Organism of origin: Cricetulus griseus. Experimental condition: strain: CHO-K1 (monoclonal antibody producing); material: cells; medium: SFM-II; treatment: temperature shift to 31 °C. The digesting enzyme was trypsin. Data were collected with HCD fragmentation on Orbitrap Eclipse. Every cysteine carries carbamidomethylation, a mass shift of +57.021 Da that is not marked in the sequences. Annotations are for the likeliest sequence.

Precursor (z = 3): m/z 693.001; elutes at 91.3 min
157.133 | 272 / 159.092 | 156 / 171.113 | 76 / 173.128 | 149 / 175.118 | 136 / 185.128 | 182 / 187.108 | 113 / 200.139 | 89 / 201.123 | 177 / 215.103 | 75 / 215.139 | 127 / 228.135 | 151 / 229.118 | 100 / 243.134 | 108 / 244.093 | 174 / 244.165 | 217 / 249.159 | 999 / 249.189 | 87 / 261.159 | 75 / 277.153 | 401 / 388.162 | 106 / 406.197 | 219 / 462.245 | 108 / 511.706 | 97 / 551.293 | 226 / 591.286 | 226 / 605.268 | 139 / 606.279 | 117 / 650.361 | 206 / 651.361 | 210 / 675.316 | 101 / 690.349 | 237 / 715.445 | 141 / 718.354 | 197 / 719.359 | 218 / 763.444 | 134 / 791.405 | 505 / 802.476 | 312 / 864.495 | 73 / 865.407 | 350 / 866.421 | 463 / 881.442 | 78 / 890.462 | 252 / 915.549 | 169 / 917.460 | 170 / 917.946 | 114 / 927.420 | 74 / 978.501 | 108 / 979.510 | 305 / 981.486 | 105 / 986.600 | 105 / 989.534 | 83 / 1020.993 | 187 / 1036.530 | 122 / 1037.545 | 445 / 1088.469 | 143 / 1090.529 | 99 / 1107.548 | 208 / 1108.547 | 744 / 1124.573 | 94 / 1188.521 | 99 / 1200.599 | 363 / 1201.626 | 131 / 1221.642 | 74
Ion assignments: y1 (175.118); y3 (462.245); y4 (591.286); y5 (690.349); y6 (791.405); y7 (890.462); y8 (989.534); y15^2 (917.460); y16^2 (981.486); b2 (244.093); b9 (1088.469); imm. W (159.092)
Interpretation: DQGQSWKEEVVTVETWR [99%]
Share of listed intensity explained: 18%
Backbone bonds with an ion: 9 of 16
Neutral mass: 2075.981 Da
Peptide ends: one end was not made by the enzyme